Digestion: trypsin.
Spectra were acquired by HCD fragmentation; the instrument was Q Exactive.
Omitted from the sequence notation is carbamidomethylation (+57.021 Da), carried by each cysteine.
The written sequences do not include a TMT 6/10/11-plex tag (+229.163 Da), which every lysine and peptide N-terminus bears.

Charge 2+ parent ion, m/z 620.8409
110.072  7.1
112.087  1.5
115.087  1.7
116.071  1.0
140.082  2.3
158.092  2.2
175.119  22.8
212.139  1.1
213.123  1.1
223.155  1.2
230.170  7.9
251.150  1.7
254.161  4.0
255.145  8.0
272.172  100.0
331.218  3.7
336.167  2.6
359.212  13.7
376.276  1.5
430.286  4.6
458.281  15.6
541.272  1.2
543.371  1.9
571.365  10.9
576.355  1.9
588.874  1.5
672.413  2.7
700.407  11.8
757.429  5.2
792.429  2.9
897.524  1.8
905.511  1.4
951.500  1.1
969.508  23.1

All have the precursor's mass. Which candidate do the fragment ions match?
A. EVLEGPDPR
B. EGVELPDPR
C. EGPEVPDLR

EVLEGPDPR, choice A.

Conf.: 0.99
Identified fragments:
112.087 → imm. R-NH3
158.092 → y1-NH3
175.119 → y1
230.170 → whole tag
254.161 → y2-H2O
255.145 → y2-NH3
272.172 → y2
331.218 → a1
359.212 → b1
430.286 → a2
458.281 → b2
541.272 → y5
543.371 → a3
571.365 → b3
672.413 → a4
700.407 → b4
757.429 → b5
951.500 → b7-H2O
969.508 → b7